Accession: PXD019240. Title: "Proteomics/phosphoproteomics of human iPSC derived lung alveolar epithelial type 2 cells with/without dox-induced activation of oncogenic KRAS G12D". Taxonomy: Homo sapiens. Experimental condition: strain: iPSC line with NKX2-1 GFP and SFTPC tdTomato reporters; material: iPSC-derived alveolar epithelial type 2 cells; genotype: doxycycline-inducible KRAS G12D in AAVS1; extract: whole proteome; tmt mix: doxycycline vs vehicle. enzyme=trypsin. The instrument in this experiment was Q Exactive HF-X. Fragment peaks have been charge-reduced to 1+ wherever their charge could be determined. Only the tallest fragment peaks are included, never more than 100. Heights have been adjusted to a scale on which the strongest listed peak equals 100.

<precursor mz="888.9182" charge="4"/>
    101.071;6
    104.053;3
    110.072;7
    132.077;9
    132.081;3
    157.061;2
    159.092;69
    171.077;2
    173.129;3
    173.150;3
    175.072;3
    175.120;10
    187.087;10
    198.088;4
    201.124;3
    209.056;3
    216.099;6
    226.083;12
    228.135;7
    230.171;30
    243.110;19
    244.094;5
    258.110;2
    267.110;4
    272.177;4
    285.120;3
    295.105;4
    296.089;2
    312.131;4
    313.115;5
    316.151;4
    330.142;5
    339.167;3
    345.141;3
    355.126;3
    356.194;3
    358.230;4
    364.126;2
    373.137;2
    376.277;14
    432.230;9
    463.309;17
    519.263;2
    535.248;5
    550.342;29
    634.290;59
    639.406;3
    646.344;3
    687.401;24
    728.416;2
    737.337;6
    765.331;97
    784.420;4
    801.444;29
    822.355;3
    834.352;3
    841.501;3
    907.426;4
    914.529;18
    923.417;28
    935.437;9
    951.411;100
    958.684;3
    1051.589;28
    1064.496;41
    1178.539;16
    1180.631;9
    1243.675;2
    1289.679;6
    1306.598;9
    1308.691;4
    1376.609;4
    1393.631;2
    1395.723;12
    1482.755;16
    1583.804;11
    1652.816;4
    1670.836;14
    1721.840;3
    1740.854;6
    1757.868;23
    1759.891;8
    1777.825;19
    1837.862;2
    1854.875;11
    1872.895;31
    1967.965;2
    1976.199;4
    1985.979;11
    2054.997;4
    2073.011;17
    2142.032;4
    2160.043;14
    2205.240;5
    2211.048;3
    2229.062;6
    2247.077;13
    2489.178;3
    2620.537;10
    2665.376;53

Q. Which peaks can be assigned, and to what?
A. y1 376.28, y2 463.31, y3 550.34, y4 687.40, y5 801.44, y6 914.53, y7 1051.59, y8 1180.63, y9 1308.69, y10 1395.72, y11 1482.76, y12 1583.80, y13 1670.84, y14 1757.87, y15 1872.90, y16 1985.98, y17 2073.01, y18 2160.04, y19 2247.08, y21 2489.18, b2 432.23, b3 519.26, b4 634.29, b5 765.33, b6 951.41, b7 1064.50, b8 1178.54, b9 1306.60, b10 1393.63, b23 2+ 1376.61, y5-NH3 784.42, y13-H2O 1652.82, y14-NH3 1740.85, y15-H2O 1854.88, y16-H2O 1967.97, y17-H2O 2055.00, y18-H2O 2142.03, y19-H2O 2229.06, a5 737.34, a6 923.42, internal-SS-H2O 157.06, internal-SL-CO 173.13, internal-SS 175.07, internal-QS-H2O 198.09, internal-SL 201.12, internal-QS 216.10, internal-IN 228.14, internal-NQ 243.11, internal-QE 258.11, internal-EH 267.11, internal-HSS 312.13, internal-SLD 316.15, internal-NQS 330.14, internal-SQE 345.14, internal-INQ 356.19, Imm-Q 101.07, Imm-M 104.05, Imm-H 110.07, Imm-W 159.09, whole tag 230.17

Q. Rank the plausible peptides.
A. [+229.1629]-SDSDMWINQSSSLDSSTSSQEHLNHSSK[+229.1629]
Estimated confidence: high, 99%

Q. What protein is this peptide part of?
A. Afadin (AFDN, P55196), residues 1300 to 1327.

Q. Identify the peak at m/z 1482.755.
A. That's y11 at m/z 1482.755, in other words the last 11 residues (SSQEHLNHSSK), charge 1+.